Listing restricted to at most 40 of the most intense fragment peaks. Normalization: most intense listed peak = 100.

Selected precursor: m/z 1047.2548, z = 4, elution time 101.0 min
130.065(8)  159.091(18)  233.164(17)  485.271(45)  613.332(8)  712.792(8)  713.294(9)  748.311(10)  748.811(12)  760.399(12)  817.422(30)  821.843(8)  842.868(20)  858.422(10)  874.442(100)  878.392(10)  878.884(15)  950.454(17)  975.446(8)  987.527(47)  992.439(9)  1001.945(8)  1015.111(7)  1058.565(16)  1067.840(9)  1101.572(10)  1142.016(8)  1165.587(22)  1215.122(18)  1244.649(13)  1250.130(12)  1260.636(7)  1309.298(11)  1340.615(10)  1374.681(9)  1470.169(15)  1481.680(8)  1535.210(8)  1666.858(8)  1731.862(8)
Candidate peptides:
#1 LFPVC[+57.0215]HDSDESDTAKAVEVQN[+0.9840]KPMIEWALGGFQPSGPK (confidence 35%)
#2 LFPVC[+57.0215]HDSDESDTAKAVEVQNKPMIEWALGGFQPSGPK isolated at M+1 (confidence 15%)
#3 LFPVC[+57.0215]HDSDESDTAKAVEVQ[+0.9840]NKPMIEWALGGFQPSGPK (confidence 10%)
Measured neutral mass: 4184.990 Da
Interpreted peaks (first sequence): 485.271 (y5); 613.332 (y6 +Q); 760.399 (y7 +F); 817.422 (y8 +G); 874.442 (y9 +G); 987.527 (y10 +L); 1058.565 (y11 +A); 1244.649 (y12 +W); 1309.298 (y36+++); 842.868 (b15-H2O++); 878.392 (b16-H2O++); 878.884 (b16-NH3++); 992.439 (b18-H2O++); 233.164 (a2); 159.091 (Imm-W)

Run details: The sample was taken from Homo sapiens. Cross-linking mass spectrometry of recombinant DNMT3A1 (residues 1-427) bound to H3Kc36me2-modified nucleosomes, to map the interfaces between the methyltransferase and the nucleosome. All runs come from one cross-linked complex and are repeat injections or replicates, with no condition groups. Experimental condition: material: recombinant DNMT3A1 (1-427) in complex with H3Kc36me2 nucleosomes; treatment: EDC/sulfo-NHS cross-linking; extract: gel bands above DNMT3A1 1-427, tryptic digest. The enzyme used for digestion was trypsin. Instrument used: Orbitrap Fusion Lumos.